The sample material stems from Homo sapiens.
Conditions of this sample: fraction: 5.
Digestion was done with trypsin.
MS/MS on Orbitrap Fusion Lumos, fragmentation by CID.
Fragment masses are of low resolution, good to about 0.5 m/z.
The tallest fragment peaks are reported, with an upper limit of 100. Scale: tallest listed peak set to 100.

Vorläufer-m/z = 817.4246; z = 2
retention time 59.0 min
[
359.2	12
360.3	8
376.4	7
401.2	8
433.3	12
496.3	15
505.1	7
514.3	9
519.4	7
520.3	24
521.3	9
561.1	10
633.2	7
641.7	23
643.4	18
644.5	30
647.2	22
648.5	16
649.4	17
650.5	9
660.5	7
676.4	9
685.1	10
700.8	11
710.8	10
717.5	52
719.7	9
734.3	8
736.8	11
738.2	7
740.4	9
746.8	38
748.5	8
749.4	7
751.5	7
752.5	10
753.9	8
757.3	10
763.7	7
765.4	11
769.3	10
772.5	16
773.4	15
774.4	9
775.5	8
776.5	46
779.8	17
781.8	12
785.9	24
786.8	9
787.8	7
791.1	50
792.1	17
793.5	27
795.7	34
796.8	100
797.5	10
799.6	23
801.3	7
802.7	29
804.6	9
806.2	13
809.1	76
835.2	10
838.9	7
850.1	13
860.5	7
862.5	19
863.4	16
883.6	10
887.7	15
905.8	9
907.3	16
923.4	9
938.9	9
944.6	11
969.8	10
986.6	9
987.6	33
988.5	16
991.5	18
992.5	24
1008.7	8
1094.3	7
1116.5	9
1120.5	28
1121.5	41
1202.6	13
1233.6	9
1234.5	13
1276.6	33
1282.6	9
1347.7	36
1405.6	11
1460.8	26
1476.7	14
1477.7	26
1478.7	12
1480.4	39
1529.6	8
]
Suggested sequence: (+229.16)-EC(+57.02)QSQEELLLR
Probability: 99%
Elemental formula: C65[13C]4H117N18[15N]O24S; Calculated monoisotopic mass: 1632.8344 Da; Mass error: +0.1 ppm; Explained intensity: 17%; From protein: Rho guanine nucleotide exchange factor 28 (ARHGEF28, Q8N1W1); Species: Homo sapiens
Peak identities: {"401.2": "y3+", "514.3": "y4+", "643.4": "y5+", "772.5": "y6+", "987.6": "y8+", "359.2": "b1+", "519.4": "b2+", "647.2": "b3+", "734.3": "b4+", "862.5": "b5+", "991.5": "b6+", "1120.5": "b7+", "1233.6": "b8+", "496.3": "y4-H2O+", "717.5": "b4-NH3+", "988.5": "y8+ 13C"}